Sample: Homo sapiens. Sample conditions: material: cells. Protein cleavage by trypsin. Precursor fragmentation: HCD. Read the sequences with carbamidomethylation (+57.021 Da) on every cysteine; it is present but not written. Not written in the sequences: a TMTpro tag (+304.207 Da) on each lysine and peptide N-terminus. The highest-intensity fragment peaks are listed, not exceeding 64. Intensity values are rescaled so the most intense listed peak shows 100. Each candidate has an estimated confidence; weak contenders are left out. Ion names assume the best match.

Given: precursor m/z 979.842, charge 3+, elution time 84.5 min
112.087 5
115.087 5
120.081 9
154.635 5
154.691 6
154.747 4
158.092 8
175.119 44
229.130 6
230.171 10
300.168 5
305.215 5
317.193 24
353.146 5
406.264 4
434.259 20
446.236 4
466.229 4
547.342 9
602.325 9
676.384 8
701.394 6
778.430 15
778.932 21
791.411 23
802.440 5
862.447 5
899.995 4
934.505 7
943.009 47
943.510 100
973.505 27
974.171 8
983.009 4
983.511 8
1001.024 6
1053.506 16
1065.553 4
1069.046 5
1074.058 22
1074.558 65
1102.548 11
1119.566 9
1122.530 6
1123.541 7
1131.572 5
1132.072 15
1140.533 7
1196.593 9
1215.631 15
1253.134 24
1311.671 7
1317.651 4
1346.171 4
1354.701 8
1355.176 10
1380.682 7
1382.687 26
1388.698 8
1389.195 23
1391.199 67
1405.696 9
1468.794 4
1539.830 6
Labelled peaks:
- 175.119: y_1
- 317.193: y_3
- 446.236: y_4
- 602.325: y_6
- 701.394: y_7
- 802.440: y_8
- 973.505: y_10
- 1102.548: y_11
- 1215.631: y_12
- 778.430: y_15²⁺
- 943.009: y_18²⁺
- 1074.058: y_20²⁺
- 1131.572: y_21²⁺
- 434.259: b_1
- 547.342: b_2
- 676.384: b_3
- 791.411: b_4
- 1053.506: b_6
- 1140.533: b_7
- 983.009: b_14²⁺
- 158.092: y_1-NH3
- 229.130: y_2-NH3
- 300.168: y_3-NH3
- 1354.701: y_13-NH3
- 934.505: y_18-NH3²⁺
- 1065.553: y_20-NH3²⁺
- 1122.530: b_7-H2O
- 406.264: a_1
- 974.171: precursor-NH3³⁺
- 112.087: imm R-NH3
- 120.081: imm F
- 305.215: tag ion
- 778.932: y_15²⁺ iso1
- 943.510: y_18²⁺ iso1
- 983.511: b_14²⁺ iso1
- 1123.541: b_7-H2O iso1
Best candidate: EIEDFDSLEALRLEGNTVGVEAAR
Probability: 99%
Mods: only the fixed ones
Calculated monoisotopic mass: 2936.5052 Da
Share of listed intensity explained: 60%
Bonds covered: 16 of 23
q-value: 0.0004
Protein: Ran GTPase-activating protein 1 (RANGAP1, P46060)
Residues: 44-67
Species: Homo sapiens
Measured neutral mass: 2936.504 Da
Order not shown by the fragments: F5-D6, L8-E9, A10-R12, G15-N16, G19-V20